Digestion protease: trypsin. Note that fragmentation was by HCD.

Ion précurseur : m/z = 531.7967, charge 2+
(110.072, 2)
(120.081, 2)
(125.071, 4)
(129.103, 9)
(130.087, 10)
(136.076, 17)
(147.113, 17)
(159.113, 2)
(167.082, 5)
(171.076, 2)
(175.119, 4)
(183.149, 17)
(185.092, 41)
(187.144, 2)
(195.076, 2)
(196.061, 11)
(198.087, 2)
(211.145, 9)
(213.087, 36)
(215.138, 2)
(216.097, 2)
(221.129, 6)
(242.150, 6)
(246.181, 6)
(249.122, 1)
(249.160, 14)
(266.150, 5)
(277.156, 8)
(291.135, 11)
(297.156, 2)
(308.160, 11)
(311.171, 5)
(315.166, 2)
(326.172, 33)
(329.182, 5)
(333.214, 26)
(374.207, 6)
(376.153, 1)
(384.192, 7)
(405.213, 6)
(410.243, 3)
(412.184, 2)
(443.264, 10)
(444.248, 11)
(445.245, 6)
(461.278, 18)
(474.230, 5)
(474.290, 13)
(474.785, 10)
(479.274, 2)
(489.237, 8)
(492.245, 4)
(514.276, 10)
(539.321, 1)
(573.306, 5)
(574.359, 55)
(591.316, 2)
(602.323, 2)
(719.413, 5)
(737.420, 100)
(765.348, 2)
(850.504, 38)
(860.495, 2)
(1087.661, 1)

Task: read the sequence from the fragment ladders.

The precursor ion (m/z 531.7967, charge 2+) has a neutral mass of 1061.579 Da.

The y-ion series, read from the C-terminus, with a start of 19.018 (water plus a proton):
y1 147.113: +128.095 = K
y2 246.181: +99.068 = V
y3 333.214: +87.033 = S
y4 461.278: +128.064 = Q
y5 574.359: +113.081 = L/I
y6 737.420: +163.061 = Y
y7 850.504: +113.084 = L/I
Delta mass, final y ion to intact peptide (MH+): 212.08 = a gap consistent with D + P

b series (read from the N-terminus; start 1.007, a proton):
b2 213.087: +212.080 = a gap consistent with D + P
b3 326.172: +113.085 = L/I
b4 489.237: +163.065 = Y
b5 602.323: +113.086 = L/I

These singly charged ions give only part of the sequence: <212.080>LYLQSVK. Read L as L or I.

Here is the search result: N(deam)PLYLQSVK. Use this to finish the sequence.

The gap of 212.080 is N(deam)P, calculated 212.080.
Whole peptide: calculated 1061.576 Da, measured 1061.579.

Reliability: 99%
Identified fragments: 129.103: y1-H2O, 130.087: y1-NH3, 136.076: immonium Y, 147.113: y1, 183.149: int(PL-CO), 185.092: a2, 195.076: b2-H2O, 196.061: b2-NH3, 198.087: int(QS-H2O), 211.145: int(PL), 213.087: b2, 216.097: int(QS), 242.150: int(LQ), 246.181: y2, 249.160: int(LY-CO), 277.156: int(LY), 297.156: int(QSV-H2O), 308.160: b3-H2O, 311.171: int(LQS-H2O), 315.166: int(QSV), 326.172: b3, 329.182: int(LQS), 333.214: y3, 374.207: int(PLY), 405.213: int(YLQ), 443.264: y4-H2O, 444.248: y4-NH3, 461.278: y4, 489.237: b4, 492.245: int(YLQS), 574.359: y5, 602.323: b5, 719.413: y6-H2O, 737.420: y6, 850.504: y7